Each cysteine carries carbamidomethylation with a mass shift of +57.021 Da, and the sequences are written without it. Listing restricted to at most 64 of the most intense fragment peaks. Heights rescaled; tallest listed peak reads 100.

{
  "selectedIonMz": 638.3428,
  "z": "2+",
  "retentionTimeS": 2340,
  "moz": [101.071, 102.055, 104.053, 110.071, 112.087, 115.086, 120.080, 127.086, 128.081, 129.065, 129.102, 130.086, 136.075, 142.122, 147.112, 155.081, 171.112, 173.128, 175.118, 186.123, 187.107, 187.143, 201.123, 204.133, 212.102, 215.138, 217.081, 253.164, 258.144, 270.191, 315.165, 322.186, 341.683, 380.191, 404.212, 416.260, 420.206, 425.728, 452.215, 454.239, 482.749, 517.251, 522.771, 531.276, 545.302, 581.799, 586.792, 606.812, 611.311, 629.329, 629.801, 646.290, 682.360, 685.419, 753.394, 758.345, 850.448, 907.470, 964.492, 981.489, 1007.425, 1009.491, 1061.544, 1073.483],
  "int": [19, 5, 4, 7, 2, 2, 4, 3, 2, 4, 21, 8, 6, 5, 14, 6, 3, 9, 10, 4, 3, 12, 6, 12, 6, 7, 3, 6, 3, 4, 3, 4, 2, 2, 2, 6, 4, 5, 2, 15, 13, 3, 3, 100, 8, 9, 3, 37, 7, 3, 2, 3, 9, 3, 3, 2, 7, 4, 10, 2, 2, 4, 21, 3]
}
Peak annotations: 101.07 internal AG-CO; 102.06 imm(E); 110.07 imm(H); 112.09 imm(R-NH3); 127.09 internal PG-CO; 129.07 internal AG; 155.08 internal PG; 171.11 internal GL; 175.12 y1; 187.14 a2; 212.10 internal PGG; 215.14 b2; 270.19 y2-H2O; 341.68 y6(2+); 380.19 internal PGGPA; 416.26 y4; 425.73 y8(2+); 454.24 y9(2+); 482.75 y10(2+); 517.25 internal PGGPAH; 531.28 y11(2+); 545.30 y5; 581.80 y12(2+); 629.33 precursor-H2O(2+); 682.36 y6; 753.39 y7; 850.45 y8; 907.47 y9; 964.49 y10; 1061.54 y11
First choice: ITPGGPAHEAGLR
Certainty: near certain
Modifications: none | Formula: C55H90N18O17 | Calculated mass: 1274.6731 Da | Source protein: Tax1-binding protein 3 (TAX1BP3, A0A671VPA9) | Location: 61-73 | Taxon: Sparus aurata | Order not shown by the fragments: A10-L12

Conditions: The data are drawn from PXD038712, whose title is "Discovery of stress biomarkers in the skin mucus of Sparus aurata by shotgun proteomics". The origin of the sample is Sparus aurata. Recorded for this sample: material: skin mucus; treatment: hypoxia. The peptides result from digestion with trypsin. Instrument | Q Exactive.